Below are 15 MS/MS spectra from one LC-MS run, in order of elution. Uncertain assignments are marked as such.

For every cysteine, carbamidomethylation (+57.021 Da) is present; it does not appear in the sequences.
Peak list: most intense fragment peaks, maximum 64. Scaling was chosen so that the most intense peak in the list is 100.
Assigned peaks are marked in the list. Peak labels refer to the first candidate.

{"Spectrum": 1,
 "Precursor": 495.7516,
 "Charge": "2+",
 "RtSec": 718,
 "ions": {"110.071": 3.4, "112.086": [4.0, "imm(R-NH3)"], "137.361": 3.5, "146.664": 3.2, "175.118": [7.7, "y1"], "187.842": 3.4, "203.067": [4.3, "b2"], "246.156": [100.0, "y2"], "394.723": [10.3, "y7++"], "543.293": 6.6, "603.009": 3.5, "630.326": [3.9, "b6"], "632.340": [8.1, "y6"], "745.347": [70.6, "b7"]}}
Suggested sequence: SDRTAVDAR - fairly confident, 90%
Mods: none | Bond coverage: 5 of 8 | Observed mass: 989.489 Da

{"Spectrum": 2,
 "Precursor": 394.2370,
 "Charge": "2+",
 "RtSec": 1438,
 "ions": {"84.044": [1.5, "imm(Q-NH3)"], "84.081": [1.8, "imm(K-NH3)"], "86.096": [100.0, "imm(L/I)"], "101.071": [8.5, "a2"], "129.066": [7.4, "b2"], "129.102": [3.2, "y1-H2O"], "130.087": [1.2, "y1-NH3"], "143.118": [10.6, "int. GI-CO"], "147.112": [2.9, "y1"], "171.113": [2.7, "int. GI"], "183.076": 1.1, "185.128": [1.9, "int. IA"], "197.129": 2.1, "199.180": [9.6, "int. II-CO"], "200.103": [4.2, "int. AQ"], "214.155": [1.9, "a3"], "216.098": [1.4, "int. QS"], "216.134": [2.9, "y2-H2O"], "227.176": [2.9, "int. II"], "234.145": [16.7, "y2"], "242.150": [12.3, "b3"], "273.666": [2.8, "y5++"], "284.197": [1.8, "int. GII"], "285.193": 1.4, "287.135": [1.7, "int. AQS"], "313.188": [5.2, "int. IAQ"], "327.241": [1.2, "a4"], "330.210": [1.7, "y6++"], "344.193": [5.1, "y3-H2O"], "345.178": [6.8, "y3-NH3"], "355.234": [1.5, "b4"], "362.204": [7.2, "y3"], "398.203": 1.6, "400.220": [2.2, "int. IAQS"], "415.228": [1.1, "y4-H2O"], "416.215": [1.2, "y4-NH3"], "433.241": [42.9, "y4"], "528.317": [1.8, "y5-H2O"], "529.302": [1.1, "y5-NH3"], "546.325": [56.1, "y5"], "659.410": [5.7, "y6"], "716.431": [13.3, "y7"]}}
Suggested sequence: AGIIAQSK - confident, 99%
Mods: none | Bond coverage: 7 of 7 | Observed mass: 786.459 Da

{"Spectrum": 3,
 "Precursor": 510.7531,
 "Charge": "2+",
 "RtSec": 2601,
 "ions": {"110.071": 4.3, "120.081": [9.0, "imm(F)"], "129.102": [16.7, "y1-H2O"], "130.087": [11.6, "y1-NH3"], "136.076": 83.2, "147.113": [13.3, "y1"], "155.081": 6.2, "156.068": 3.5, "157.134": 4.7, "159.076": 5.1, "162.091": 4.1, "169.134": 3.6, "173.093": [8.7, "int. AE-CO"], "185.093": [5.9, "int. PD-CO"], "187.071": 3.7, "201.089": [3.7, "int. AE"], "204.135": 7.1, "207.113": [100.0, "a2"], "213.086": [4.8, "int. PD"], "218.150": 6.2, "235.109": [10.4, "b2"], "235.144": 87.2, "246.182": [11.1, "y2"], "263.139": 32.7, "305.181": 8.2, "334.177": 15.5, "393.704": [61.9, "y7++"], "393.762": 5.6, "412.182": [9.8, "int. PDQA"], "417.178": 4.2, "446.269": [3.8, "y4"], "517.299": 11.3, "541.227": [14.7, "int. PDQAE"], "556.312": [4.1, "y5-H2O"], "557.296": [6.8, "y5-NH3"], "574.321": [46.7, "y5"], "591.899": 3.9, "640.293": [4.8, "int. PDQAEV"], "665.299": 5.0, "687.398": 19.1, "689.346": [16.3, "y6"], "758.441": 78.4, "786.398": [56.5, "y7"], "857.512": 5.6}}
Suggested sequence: SFPDQAEVK - fairly confident, 95%
Mods: none | Bond coverage: 6 of 8 | Observed mass: 1019.492 Da

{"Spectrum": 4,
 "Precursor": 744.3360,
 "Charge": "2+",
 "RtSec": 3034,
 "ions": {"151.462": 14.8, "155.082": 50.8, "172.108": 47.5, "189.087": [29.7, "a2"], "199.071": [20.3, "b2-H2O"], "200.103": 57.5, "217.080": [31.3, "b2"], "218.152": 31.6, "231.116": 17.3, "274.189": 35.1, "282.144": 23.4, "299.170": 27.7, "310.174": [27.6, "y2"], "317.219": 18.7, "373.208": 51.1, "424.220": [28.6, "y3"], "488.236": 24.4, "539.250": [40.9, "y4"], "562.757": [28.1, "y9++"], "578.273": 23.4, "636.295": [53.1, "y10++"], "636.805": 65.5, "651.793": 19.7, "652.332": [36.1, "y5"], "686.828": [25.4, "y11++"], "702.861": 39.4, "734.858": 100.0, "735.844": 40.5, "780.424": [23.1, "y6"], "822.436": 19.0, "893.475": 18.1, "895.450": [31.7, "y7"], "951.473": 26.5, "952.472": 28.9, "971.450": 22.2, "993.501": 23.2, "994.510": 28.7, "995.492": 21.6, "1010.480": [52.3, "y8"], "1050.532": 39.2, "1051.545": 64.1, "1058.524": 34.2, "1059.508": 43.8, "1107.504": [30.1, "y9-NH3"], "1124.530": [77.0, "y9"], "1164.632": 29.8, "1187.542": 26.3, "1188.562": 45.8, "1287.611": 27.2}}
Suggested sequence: DTFNDDKIDNYK - confident, 99%
Mods: none | Bond coverage: 10 of 11 | Observed mass: 1486.657 Da

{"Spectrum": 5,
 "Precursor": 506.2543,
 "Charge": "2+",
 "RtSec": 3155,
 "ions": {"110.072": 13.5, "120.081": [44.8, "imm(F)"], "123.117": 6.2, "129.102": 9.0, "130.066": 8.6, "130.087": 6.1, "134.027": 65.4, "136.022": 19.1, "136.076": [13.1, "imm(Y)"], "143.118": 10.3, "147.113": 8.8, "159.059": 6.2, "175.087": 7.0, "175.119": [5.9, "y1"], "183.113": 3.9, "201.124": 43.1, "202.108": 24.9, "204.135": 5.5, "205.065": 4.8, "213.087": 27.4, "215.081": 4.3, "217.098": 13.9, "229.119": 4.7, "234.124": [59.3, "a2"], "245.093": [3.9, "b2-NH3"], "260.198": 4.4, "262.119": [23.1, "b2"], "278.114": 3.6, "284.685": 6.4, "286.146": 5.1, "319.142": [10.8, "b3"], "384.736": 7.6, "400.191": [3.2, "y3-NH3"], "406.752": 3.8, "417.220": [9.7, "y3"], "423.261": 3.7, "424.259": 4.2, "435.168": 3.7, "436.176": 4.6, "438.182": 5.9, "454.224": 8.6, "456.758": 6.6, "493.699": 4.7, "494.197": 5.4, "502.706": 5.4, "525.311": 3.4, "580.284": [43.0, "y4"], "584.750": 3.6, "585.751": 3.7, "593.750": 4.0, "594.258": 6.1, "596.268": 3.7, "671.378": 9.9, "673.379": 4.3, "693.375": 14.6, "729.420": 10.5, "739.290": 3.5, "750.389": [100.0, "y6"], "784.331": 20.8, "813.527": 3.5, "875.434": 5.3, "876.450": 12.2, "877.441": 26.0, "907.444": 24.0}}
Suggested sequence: NFGIYNQR - tentative, 60%; NFGLYNQR - doubtful, 10%; anything else - doubtful, 30%
The sequence fits with Ile and with Leu.
Observed mass: 1010.494 Da

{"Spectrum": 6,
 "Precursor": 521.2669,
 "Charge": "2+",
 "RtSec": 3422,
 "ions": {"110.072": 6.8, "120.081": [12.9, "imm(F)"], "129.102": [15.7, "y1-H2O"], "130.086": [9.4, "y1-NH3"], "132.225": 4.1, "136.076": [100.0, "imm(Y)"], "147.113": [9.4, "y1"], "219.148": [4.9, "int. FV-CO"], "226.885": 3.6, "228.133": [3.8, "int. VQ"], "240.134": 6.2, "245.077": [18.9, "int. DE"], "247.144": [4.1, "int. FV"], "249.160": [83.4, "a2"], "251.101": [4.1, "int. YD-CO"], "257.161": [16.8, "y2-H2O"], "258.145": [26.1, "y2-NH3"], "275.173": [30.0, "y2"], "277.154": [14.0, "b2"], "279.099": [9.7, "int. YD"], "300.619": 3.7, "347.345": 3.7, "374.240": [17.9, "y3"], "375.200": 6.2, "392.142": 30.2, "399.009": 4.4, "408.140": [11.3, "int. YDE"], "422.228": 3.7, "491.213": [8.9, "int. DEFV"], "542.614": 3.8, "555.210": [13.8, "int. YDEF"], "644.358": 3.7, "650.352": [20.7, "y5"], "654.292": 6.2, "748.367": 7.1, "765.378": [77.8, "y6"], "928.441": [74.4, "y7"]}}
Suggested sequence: IYDEFVQK - fairly confident, 95%
Mods: none | Bond coverage: 6 of 7 | Observed mass: 1040.519 Da

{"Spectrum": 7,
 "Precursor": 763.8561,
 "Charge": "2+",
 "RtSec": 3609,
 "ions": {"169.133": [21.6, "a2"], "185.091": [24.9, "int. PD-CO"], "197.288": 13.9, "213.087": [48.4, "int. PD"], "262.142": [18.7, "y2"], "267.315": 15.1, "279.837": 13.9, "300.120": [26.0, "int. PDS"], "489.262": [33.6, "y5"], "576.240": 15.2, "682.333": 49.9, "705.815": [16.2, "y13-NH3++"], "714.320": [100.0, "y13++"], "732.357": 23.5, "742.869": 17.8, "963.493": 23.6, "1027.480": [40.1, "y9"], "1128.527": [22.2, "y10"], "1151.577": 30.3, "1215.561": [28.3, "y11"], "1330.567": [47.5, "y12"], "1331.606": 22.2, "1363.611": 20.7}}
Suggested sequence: VPDSTYEM(ox)VGGLDK - confident, 98%
Mods: oxidation on M8 | Bond coverage: 7 of 13 | Observed mass: 1525.698 Da

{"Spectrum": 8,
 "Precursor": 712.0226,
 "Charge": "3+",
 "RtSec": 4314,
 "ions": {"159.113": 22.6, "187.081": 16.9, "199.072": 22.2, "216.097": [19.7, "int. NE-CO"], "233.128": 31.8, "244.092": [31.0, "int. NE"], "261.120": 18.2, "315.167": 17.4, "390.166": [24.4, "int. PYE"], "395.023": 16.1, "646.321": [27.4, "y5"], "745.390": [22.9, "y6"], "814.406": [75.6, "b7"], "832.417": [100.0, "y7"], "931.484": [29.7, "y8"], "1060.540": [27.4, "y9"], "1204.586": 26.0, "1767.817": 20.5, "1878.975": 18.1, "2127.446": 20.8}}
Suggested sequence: VDNRDTLPYEVSVNEEVR - fairly confident, 90%
Mods: none | Bond coverage: 6 of 17 | Observed mass: 2133.046 Da

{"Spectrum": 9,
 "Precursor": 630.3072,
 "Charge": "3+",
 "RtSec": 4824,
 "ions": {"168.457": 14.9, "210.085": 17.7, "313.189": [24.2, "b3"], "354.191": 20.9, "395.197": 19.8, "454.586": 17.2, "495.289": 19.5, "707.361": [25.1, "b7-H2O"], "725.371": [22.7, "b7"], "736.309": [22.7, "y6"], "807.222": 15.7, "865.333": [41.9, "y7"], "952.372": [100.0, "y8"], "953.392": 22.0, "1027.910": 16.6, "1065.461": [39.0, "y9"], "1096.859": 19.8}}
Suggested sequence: QALPDVTVISEEDDTEK - fairly confident, 90%
Mods: none | Bond coverage: 6 of 16 | Observed mass: 1887.900 Da

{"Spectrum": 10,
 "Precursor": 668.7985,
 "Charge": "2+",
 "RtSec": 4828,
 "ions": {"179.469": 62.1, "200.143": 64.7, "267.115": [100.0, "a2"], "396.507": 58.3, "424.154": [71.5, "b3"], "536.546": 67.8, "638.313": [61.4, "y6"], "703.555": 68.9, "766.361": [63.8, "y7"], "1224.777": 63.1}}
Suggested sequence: M(ox)FEFQADSFAK - leaning, 65%; anything else - doubtful, 35%
Observed mass: 1335.582 Da

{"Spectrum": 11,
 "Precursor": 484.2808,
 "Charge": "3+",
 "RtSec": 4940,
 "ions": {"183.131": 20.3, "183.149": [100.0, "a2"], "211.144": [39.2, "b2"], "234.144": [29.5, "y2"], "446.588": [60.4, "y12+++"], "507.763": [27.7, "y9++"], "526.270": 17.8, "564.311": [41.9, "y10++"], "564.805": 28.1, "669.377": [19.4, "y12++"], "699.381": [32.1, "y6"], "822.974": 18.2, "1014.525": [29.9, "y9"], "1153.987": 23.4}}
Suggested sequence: IPLLSDLTHQVSK - fairly confident, 95%
Mods: none | Bond coverage: 6 of 12 | Observed mass: 1449.821 Da

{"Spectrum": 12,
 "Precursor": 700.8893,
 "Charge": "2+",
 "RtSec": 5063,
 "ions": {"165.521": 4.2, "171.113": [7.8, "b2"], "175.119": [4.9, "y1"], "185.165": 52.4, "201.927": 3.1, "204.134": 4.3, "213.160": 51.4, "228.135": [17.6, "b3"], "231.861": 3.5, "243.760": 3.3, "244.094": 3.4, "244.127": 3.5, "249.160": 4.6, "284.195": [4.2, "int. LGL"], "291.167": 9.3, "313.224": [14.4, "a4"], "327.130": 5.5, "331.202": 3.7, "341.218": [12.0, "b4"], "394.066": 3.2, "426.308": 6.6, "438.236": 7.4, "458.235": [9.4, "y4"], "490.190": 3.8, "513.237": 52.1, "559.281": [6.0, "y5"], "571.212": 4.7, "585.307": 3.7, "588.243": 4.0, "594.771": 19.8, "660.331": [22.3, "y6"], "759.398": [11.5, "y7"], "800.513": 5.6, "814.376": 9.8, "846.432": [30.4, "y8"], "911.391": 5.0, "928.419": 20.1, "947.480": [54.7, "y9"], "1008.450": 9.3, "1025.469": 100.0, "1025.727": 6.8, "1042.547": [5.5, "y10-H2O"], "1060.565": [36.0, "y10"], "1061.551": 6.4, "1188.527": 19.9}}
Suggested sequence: GLGLLTSVTTPGER - confident, 99%
Mods: none | Bond coverage: 10 of 13 | Observed mass: 1399.764 Da
Looks chimeric with: VLYPNDNFFSGK/2 at m/z 700.85, with 204.13 = y2; 213.16 = b2; 291.17 = y3; 438.24 = y4; 585.31 = y5; 814.38 = y7; 928.42 = y8; 1025.47 = y9; 1188.53 = y10

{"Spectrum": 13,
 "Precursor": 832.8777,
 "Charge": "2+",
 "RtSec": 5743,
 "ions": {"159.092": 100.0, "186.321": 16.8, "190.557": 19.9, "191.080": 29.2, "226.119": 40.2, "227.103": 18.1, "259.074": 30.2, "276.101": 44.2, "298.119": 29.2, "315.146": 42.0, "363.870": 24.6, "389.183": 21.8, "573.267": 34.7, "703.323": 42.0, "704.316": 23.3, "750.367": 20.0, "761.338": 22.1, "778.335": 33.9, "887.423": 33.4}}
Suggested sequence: unidentified
Observed mass: 1663.741 Da

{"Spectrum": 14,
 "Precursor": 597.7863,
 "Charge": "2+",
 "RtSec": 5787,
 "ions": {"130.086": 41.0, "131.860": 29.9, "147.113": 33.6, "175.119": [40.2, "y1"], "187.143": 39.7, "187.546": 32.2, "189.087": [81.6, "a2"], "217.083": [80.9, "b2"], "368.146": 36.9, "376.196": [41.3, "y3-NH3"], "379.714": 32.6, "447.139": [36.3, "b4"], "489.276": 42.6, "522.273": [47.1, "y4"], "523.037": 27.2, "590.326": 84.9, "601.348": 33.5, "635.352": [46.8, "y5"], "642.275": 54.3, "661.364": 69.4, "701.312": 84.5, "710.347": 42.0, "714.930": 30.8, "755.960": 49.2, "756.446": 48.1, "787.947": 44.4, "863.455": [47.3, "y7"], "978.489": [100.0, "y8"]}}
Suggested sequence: SEDDILEAFR - fairly confident, 95%
Mods: none | Bond coverage: 6 of 9 | Observed mass: 1193.558 Da

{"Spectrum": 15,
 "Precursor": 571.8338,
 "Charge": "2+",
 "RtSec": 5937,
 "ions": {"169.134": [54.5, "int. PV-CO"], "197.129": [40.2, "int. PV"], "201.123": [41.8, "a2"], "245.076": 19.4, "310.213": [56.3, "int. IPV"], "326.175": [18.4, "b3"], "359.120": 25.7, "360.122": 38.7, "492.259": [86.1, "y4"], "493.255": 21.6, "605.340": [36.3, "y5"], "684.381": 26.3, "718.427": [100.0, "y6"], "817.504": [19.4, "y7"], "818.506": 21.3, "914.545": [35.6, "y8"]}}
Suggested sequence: DIPVLLPYGR - fairly confident, 95%
Mods: none | Bond coverage: 5 of 9 | Observed mass: 1141.653 Da

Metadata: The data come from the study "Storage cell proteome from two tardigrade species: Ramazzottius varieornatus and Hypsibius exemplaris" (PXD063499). The study's record names Ramazzottius varieornatus and Hypsibius exemplaris. The proteins were cleaved with trypsin. The measurements used Orbitrap Exploris 480 as the mass spectrometer and HCD for fragmentation.